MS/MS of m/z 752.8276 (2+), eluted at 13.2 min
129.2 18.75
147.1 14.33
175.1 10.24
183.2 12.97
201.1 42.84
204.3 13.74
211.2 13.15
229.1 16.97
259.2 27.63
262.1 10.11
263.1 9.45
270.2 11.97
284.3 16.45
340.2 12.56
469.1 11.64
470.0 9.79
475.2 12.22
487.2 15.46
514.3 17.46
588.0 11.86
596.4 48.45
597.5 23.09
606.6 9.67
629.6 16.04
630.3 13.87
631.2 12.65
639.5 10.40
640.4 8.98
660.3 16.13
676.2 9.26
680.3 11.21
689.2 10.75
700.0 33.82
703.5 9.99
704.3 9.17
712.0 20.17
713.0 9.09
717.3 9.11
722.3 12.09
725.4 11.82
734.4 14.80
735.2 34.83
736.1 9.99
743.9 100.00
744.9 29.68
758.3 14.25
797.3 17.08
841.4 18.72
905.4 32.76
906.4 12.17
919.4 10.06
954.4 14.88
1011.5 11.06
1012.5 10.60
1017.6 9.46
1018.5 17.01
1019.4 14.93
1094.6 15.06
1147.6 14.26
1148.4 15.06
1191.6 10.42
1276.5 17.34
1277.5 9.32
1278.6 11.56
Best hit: EVEELM[Oxidation]EDTQ[Deamidated]HK (98%)
Mods: oxidation on M6 and deamidation on Q10 | Chemical formula: C61H97N15O27S | Calculated mass: 1503.6399 Da | Share of listed intensity explained: 37% | Backbone bonds with an ion: 8 of 11 | Organism: Homo sapiens
Fragment ions:
129.2 18.75 = y1-H2O
147.1 14.33 = y1
175.1 10.24 = ?
183.2 12.97 = ?
201.1 42.84 = a2
204.3 13.74 = ?
211.2 13.15 = b2-H2O
229.1 16.97 = b2
259.2 27.63 = ?
262.1 10.11 = ?
263.1 9.45 = ?
270.2 11.97 = ?
284.3 16.45 = y2
340.2 12.56 = b3-H2O
469.1 11.64 = b4-H2O
470.0 9.79 = ?
475.2 12.22 = ?
487.2 15.46 = b4
514.3 17.46 = y4
588.0 11.86 = ?
596.4 48.45 = ?
597.5 23.09 = ?
606.6 9.67 = ?
629.6 16.04 = ?
630.3 13.87 = ?
631.2 12.65 = ?
639.5 10.40 = ?
640.4 8.98 = ?
660.3 16.13 = ?
676.2 9.26 = ?
680.3 11.21 = ?
689.2 10.75 = ?
700.0 33.82 = ?
703.5 9.99 = ?
704.3 9.17 = ?
712.0 20.17 = ?
713.0 9.09 = ?
717.3 9.11 = ?
722.3 12.09 = ?
725.4 11.82 = ?
734.4 14.80 = ?
735.2 34.83 = ?
736.1 9.99 = ?
743.9 100.00 = precursor-H2O++
744.9 29.68 = ?
758.3 14.25 = y6
797.3 17.08 = ?
841.4 18.72 = ?
905.4 32.76 = y7
906.4 12.17 = y7 isotope
919.4 10.06 = ?
954.4 14.88 = ?
1011.5 11.06 = ?
1012.5 10.60 = ?
1017.6 9.46 = ?
1018.5 17.01 = y8
1019.4 14.93 = ?
1094.6 15.06 = ?
1147.6 14.26 = y9
1148.4 15.06 = ?
1191.6 10.42 = ?
1276.5 17.34 = y10
1277.5 9.32 = y10 isotope
1278.6 11.56 = ?

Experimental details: The sample originates from Homo sapiens. Sample conditions: material: cerebrospinal fluid. Cleavage enzyme: trypsin. The instrument was Orbitrap Fusion Lumos, and the fragmentation method was HCD. Expect fragment mass errors of up to 0.5 m/z.